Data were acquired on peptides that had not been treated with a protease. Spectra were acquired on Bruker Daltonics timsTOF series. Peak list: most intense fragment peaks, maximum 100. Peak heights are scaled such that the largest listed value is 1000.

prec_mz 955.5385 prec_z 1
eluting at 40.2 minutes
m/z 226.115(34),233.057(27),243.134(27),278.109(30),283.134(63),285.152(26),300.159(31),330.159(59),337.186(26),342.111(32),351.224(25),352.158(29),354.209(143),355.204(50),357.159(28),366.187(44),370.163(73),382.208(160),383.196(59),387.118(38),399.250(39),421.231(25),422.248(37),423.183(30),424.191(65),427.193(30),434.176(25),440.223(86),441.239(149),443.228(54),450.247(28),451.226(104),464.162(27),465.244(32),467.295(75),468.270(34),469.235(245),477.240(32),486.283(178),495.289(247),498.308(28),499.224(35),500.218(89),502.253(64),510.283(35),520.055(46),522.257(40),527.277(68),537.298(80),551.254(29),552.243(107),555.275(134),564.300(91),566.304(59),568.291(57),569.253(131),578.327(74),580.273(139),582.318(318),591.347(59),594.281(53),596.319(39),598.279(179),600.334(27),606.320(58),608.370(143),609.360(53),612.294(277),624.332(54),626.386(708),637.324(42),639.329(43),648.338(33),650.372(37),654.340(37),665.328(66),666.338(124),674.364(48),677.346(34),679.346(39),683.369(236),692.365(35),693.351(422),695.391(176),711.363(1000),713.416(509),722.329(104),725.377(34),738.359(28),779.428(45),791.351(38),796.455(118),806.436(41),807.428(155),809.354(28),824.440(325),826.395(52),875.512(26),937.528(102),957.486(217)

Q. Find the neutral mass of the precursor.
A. 954.531 Da; that is (m/z − 1.00728) times 1.

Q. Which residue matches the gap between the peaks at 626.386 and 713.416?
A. For a gap of 87.030, the match is serine (S), with residue mass 87.032.

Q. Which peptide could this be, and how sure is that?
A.
#1 LESPQGVLL - 0.99

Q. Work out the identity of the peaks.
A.
y6 626.386
y7 713.416
b2 243.134
b3 330.159
b5 555.275
b6 612.294
b7 711.363
b8 824.440
y6-NH3 609.360
b6-H2O 594.281
b7-H2O 693.351
b8-H2O 806.436
b8-NH3 807.428
a5 527.277
a7 683.369
a8 796.455
prec-H2O 937.528
int(PQ) 226.115
int(PQG) 283.134
int(QGV) 285.152
int(PQGV) 382.208
int(PQGVL) 495.289

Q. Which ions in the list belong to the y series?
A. y6 and y7.

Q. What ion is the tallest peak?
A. The peak at m/z 711.363 is the ion b7, which here means the first 7 residues (LESPQGV), charge 1+.

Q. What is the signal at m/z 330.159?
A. Ion b3 is the peak at m/z 330.159: the first 3 residues (LES), charge 1+.

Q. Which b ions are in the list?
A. b2, b3, b5, b6, b7 and b8.